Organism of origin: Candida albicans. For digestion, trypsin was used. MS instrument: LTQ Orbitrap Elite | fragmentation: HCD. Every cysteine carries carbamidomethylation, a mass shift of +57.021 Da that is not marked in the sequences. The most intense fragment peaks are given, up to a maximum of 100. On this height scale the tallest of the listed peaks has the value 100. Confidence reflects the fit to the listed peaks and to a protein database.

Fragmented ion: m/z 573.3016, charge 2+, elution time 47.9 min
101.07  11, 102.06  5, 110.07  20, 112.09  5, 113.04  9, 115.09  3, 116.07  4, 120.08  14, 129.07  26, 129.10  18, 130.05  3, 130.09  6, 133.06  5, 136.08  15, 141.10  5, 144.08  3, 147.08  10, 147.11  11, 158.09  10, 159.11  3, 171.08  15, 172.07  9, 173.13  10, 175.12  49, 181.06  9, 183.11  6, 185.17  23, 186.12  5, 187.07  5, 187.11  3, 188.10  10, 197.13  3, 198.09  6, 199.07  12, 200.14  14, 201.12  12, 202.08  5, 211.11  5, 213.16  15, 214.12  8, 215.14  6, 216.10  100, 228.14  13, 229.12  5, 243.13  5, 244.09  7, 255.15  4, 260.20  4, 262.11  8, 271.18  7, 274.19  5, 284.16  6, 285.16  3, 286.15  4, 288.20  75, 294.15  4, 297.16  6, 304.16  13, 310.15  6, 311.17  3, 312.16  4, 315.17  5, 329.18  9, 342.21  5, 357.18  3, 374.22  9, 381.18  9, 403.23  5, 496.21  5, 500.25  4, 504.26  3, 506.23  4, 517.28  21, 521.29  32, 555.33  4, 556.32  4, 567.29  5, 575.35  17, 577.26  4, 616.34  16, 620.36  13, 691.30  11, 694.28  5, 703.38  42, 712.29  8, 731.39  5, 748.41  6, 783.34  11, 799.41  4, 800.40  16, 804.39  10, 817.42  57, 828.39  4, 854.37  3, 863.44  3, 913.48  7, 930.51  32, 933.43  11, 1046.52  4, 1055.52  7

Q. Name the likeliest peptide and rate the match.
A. TNLNSVNDLR [near certain, 99%]

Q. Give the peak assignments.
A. immonium R-NH3 (112.09) | y_1-NH3 (158.09) | internal SV-CO (159.11) | y_1 (175.12) | internal VN-CO (186.12) | internal SV (187.11) | a_2 (188.10) | b_2-H2O (198.09) | b_2-NH3 (199.07) | internal NL-CO (200.14) | internal DL-CO (201.12) | internal NS (202.08) | internal VN (214.12) | b_2 (216.10) | internal NL (228.14) | internal DL (229.12) | y_2-NH3 (271.18) | y_2 (288.20) | internal LNS-H2O (297.16) | b_3-H2O (311.17) | b_3-NH3 (312.16) | internal LNS (315.17) | b_3 (329.18) | y_3 (403.23) | y_4-NH3 (500.25) | y_4 (517.28) | y_5 (616.34) | y_6 (703.38) | y_7-H2O (799.41) | y_7-NH3 (800.40) | y_7 (817.42) | y_8-NH3 (913.48) | y_8 (930.51)

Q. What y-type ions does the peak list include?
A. y1, y2, y3, y4, y5, y6, y7 and y8.

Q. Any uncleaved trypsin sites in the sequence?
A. None were missed.